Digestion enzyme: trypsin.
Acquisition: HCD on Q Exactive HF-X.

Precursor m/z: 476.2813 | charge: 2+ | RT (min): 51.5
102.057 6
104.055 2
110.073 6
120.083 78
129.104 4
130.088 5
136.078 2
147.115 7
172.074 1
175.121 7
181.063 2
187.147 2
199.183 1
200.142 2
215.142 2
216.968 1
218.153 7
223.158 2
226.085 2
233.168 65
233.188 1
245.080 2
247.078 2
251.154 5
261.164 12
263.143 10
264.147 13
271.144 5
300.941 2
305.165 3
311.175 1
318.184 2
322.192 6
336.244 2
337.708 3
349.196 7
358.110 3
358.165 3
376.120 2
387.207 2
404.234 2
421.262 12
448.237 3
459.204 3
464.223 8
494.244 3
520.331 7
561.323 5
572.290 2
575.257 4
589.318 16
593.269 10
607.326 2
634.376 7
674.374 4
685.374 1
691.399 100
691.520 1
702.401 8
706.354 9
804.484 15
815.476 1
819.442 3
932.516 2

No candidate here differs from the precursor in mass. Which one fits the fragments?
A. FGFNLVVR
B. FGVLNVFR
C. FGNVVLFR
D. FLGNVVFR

D, which is FLGNVVFR. Matches (b and y ions) = 2 for A, 4 for B, 3 for C and 9 for D.

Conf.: 99%
Ion assignments: 120.083 -> immonium F, 172.074 -> GN internal, 175.121 -> y(1), 233.168 -> a(2), 261.164 -> b(2), 271.144 -> GNV internal, 305.165 -> y(2)-NH3, 318.184 -> b(3), 322.192 -> y(2), 404.234 -> y(3)-NH3, 421.262 -> y(3), 520.331 -> y(4), 634.376 -> y(5), 674.374 -> y(6)-NH3, 691.399 -> y(6), 804.484 -> y(7)
Probably mixed in: ENIHIILEDMAK (3+, m/z 475.92): 147.115 -> y(1), 218.153 -> y(2), 349.196 -> y(3), 464.223 -> y(4), 494.244 -> b(4), 593.269 -> y(5), 607.326 -> b(5), 706.354 -> y(6), 819.442 -> y(7)